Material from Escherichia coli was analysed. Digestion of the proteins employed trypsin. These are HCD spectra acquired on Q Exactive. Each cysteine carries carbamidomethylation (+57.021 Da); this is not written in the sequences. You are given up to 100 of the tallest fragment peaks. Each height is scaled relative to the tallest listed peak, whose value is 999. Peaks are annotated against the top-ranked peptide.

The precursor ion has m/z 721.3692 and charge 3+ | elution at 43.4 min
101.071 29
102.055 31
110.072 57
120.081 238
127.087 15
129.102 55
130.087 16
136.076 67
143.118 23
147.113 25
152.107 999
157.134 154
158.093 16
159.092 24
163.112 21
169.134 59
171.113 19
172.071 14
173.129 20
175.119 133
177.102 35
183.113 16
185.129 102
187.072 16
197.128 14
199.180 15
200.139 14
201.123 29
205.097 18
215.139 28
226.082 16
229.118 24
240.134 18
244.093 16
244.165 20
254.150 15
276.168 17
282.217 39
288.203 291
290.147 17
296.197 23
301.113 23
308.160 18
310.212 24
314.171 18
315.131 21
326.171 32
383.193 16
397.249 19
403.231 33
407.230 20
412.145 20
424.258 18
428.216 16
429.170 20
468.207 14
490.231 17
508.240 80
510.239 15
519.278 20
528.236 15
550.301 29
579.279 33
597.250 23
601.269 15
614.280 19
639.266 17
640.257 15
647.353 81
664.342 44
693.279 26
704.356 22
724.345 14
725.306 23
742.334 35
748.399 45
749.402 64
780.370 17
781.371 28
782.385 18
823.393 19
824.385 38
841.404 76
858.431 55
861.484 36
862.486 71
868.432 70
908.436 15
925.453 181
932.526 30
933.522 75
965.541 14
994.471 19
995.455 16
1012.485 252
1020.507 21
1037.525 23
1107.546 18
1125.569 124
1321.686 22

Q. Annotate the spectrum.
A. 101.07 immonium Q; 102.06 immonium E; 120.08 immonium F; 157.13 a(2); 158.09 y(1)-NH3; 172.07 int. NG; 173.13 int. LS-CO; 175.12 y(1); 177.10 int. GF-CO; 183.11 int. LS-H2O; 185.13 b(2); 187.07 int. GE; 201.12 int. LS; 205.10 int. GF; 226.08 int. EN-H2O; 229.12 int. DL; 244.09 int. EN; 282.22 int. K(cr)L-CO; 288.20 y(2); 296.20 int. VK(cr); 301.11 int. ENG; 310.21 int. K(cr)L; 314.17 b(3); 315.13 int. GEQ; 403.23 y(3); 424.26 int. QVK(cr); 428.22 b(4); 429.17 int. NGEQ; 468.21 b(5)-NH3; 490.23 int. NFDL; 550.30 y(4); 597.25 b(6)-NH3; 614.28 b(6); 664.34 y(5); 725.31 b(7)-NH3; 742.33 b(7); 823.39 b(8)-H2O; 824.39 b(8)-NH3; 841.40 b(8); 868.43 y(7); 908.44 y(8)-NH3; 925.45 y(8); 994.47 y(9)-H2O; 995.46 y(9)-NH3; 1012.49 y(9); 1020.51 b(9)-NH3; 1037.53 b(9); 1125.57 y(10); 1321.69 y(11)

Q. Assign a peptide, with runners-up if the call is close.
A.
1. ALENGEQVK(cr)LSGFGNFDLR (confidence 0.99)

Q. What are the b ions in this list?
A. b2, b3, b4, b6, b7, b8 and b9.

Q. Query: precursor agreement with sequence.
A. theoretical_mz=721.3674; error=+2.5 ppm.